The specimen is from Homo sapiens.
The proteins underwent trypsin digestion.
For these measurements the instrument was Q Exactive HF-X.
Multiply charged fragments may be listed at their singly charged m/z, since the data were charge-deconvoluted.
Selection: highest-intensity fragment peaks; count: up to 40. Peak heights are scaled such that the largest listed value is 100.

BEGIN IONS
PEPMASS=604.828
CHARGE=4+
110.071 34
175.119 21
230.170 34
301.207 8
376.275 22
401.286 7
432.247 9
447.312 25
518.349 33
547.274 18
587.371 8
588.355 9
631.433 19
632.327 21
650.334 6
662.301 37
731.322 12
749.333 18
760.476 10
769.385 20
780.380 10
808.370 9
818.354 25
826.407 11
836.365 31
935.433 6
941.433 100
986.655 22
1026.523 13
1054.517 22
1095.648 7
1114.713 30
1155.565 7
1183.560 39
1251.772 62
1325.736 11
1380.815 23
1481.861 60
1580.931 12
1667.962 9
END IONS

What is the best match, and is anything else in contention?
(+229.16)-AMDDSSVTEHQK(+229.16)VELLR
Probability correct: 0.99

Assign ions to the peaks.
- 110.071: Imm-H
- 175.119: y1
- 230.170: tag ion
- 301.207: b1
- 401.286: y3
- 432.247: b2
- 547.274: b3
- 662.301: b4
- 731.322: b5-H2O
- 749.333: b5
- 808.370: a6
- 818.354: b6-H2O
- 836.365: b6
- 935.433: b7
- 986.655: y6
- 1114.713: y7
- 1251.772: y8
- 1380.815: y9
- 1481.861: y10
- 1580.931: y11
- 1667.962: y12